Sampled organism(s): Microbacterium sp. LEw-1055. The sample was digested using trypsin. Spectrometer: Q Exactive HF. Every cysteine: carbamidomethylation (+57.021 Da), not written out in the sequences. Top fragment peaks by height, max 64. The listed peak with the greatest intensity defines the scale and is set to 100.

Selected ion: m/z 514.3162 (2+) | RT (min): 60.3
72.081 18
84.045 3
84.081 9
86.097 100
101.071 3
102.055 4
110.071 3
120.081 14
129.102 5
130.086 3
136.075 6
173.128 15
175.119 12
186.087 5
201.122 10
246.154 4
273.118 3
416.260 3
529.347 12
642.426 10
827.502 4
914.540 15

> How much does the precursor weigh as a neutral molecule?
1026.618 Da, which is the difference m/z − 1.00728 multiplied by 2.

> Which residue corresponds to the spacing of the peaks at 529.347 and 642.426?
Between the peaks lies a gap of 113.079, matching leucine or isoleucine (L/I), for which the residue mass is 113.084.

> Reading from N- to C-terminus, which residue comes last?
Arginine, written R.

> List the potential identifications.
ISGQLIQLR
Certainty: near certain, 99%

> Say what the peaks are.
175.119  y_1
416.260  y_3
529.347  y_4
642.426  y_5
827.502  y_7
914.540  y_8
201.122  b_2
173.128  a_2
186.087  internal-GQ
273.118  internal-SGQ
84.045  immonium Q-NH3
86.097  immonium L/I
101.071  immonium Q

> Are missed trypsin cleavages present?
No site was missed.

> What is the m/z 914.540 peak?
You are looking at y_8 at m/z 914.540, which corresponds to the last 8 residues (SGQLIQLR), charge 1+.